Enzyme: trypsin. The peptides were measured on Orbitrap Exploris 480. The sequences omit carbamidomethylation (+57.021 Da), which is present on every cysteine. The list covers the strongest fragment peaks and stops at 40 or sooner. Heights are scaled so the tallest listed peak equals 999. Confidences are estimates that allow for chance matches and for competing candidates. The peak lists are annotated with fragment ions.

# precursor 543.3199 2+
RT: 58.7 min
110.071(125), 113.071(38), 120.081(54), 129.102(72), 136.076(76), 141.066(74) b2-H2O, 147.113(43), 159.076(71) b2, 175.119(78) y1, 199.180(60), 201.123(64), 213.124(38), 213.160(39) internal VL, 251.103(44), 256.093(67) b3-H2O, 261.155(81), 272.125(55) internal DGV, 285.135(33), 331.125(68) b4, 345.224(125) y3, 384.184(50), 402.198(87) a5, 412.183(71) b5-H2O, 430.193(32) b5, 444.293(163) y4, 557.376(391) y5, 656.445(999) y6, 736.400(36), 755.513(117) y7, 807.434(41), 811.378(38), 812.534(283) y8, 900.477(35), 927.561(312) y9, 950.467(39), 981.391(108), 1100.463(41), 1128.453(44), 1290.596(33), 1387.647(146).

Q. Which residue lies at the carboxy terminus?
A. R, that is, arginine.

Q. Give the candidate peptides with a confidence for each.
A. GTDGVVLVGIR (very strong)

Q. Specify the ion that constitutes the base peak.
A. It is y6 at m/z 656.445: the last 6 residues (VLVGIR), charge 1+.